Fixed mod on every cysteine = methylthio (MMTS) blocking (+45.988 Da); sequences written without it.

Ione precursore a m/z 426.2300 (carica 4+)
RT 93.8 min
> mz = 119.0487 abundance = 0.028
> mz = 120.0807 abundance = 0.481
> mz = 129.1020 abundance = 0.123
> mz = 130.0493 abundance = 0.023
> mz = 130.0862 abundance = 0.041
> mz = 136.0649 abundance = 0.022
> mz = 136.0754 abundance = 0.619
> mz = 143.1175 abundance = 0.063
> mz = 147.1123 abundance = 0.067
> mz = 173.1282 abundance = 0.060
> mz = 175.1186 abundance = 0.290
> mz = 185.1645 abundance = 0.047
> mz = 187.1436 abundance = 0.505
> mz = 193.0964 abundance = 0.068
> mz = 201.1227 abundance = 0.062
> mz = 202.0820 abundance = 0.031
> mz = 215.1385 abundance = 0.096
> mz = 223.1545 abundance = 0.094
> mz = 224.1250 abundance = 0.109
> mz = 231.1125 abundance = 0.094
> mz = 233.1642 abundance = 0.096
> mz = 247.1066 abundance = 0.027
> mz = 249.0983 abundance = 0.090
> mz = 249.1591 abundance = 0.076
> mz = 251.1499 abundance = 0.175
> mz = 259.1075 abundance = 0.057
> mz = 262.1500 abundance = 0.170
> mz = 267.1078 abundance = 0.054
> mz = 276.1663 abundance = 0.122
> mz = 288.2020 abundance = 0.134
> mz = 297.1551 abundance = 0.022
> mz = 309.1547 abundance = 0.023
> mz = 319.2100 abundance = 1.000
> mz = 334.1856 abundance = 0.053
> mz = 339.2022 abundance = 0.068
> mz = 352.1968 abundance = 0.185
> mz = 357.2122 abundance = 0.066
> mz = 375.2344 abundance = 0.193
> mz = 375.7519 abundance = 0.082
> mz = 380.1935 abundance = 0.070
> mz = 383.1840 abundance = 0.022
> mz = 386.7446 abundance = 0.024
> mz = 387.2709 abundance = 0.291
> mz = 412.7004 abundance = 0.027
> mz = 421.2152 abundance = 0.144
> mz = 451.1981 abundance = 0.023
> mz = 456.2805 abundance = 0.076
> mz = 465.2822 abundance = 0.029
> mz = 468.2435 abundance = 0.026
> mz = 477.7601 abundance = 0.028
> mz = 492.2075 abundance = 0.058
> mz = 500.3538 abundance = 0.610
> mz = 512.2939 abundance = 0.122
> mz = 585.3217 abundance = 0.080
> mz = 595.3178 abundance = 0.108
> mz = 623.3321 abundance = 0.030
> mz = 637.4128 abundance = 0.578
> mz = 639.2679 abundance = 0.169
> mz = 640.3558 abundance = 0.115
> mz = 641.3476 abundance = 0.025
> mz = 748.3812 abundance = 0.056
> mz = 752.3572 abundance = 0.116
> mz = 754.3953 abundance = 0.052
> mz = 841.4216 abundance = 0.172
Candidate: DKLVEYISNQSHLR
ID confidence: very high
Competing matches: n/a
Precursor mass error: +3.7 ppm
Backbone bonds with an ion: 10 of 13
Observed mass: 1700.891 Da
Peak assignments:
- imm Y, 136.08
- y1, 175.12
- y7, 841.42
- y7 2+, 421.22
- y2, 288.20
- y4, 512.29
- y5, 640.36
- b5, 585.32
- b4, 456.28
- b3-H2O, 339.20
- b3, 357.21
- b6, 748.38
- y6, 754.40
- y5-NH3, 623.33
- y8 2+, 477.76
- y7-NH3 2+, 412.70

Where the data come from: Organism(s): Saccharomyces cerevisiae. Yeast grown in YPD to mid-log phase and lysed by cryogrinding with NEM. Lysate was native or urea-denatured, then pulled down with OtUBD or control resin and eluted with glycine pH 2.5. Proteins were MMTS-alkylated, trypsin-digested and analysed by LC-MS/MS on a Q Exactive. Recorded for this sample: material: whole cell lysate, affinity pulldown eluate; medium: YPD; time: mid-exponential phase. Cleavage enzyme: trypsin. Measured on Q Exactive.